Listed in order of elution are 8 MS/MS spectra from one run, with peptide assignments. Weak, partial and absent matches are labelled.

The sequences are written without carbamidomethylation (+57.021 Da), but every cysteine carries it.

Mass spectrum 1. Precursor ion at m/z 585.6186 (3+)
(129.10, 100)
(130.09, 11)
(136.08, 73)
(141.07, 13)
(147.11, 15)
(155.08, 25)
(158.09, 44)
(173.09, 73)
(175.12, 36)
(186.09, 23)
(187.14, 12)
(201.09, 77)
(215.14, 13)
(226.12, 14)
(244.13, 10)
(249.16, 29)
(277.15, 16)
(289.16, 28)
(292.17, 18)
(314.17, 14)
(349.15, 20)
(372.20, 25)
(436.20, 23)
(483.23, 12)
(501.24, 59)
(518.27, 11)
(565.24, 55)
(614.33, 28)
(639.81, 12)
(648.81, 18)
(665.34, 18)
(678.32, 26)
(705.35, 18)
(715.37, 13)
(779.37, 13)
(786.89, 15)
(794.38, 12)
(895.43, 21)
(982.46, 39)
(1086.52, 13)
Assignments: nothing assigned
Shortlist: unidentified

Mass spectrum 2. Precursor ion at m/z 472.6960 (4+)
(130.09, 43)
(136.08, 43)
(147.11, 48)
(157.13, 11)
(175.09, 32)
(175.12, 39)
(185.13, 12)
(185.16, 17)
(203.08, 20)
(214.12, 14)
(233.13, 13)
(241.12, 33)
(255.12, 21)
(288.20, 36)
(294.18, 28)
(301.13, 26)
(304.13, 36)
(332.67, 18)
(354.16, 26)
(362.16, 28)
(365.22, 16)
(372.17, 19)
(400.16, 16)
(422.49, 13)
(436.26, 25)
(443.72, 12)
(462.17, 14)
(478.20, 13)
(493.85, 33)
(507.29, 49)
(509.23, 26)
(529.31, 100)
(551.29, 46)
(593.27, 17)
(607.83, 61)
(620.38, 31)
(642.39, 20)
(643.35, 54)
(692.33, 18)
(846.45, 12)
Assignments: nothing assigned
Shortlist: no reliable match

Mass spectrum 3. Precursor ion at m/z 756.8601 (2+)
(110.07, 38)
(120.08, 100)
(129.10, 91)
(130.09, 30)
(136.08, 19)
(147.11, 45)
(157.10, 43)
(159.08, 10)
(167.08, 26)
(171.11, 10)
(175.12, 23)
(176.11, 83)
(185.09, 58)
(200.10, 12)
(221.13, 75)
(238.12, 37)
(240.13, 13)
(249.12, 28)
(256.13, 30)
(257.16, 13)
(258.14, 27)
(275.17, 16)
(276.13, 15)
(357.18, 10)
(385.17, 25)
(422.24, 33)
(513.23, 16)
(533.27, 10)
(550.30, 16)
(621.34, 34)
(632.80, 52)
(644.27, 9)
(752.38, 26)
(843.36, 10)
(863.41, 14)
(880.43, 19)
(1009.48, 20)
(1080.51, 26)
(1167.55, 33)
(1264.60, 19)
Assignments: nothing assigned
Shortlist: not identified

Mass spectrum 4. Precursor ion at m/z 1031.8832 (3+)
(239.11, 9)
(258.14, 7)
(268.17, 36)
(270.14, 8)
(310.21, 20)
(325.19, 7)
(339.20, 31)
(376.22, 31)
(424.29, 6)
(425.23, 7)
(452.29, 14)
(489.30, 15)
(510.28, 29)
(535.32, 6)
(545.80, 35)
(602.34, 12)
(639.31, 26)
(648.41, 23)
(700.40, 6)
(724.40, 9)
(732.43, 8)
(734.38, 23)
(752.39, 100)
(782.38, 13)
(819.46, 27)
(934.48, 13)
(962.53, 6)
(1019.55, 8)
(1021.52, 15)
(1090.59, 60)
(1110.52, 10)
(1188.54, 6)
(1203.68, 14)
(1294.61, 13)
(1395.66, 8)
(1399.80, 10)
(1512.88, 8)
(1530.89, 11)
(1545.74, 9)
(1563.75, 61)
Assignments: nothing assigned
Shortlist: no reliable match

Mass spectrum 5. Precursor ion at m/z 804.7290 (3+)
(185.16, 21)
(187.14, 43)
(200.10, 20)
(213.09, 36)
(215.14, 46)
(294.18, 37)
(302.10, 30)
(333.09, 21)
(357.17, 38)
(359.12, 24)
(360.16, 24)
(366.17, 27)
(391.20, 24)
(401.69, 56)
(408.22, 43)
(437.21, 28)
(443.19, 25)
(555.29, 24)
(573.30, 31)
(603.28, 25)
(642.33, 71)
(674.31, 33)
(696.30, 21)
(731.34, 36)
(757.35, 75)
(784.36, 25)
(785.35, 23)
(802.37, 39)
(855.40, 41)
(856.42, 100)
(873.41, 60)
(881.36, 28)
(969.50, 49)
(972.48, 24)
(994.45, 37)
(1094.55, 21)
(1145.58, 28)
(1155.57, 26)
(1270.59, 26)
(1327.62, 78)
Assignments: nothing assigned
Shortlist: unidentified

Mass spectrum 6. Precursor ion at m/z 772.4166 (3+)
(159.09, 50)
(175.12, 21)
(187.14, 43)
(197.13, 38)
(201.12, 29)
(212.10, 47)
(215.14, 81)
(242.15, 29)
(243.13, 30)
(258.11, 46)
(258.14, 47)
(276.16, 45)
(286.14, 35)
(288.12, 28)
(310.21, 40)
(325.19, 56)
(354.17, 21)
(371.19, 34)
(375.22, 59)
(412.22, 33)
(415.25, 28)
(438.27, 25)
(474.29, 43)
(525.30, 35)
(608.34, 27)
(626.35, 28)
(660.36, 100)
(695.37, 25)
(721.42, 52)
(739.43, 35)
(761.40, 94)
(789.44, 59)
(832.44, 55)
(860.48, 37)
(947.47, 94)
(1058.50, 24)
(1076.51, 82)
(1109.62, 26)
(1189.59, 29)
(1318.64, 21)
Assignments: nothing assigned
Shortlist: unassigned

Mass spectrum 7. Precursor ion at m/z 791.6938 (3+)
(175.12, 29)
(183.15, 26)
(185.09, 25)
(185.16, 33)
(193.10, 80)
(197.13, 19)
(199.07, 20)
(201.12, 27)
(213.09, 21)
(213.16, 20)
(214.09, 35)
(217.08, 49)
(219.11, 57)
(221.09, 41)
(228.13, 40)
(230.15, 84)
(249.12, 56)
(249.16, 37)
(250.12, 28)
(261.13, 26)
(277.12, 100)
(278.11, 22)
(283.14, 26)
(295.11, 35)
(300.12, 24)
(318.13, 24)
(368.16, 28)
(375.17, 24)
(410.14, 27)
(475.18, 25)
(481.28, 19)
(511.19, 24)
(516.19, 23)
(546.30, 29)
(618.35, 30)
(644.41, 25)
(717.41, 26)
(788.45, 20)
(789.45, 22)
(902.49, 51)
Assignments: nothing assigned
Shortlist: not identified

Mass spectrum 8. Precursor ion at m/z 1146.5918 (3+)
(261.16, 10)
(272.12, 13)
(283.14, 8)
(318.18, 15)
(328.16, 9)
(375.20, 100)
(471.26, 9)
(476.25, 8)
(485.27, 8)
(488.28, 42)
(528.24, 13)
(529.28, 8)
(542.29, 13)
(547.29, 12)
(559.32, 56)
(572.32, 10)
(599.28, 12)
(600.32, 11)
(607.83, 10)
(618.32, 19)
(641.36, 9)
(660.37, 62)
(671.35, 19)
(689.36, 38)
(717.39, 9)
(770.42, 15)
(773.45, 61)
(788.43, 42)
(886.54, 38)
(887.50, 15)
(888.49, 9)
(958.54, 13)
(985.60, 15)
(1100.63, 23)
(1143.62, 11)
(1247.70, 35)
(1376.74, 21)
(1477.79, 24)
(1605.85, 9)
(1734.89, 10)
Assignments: nothing assigned
Shortlist: no reliable match

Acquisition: Sample species: Aliivibrio salmonicida LFI1238. Experimental condition: strain: LFI1238; medium: minimal medium with 1% beta-chitin as sole carbon source; time: mid-exponential phase. Proteins were proteolysed with trypsin. These are HCD spectra acquired on Q Exactive.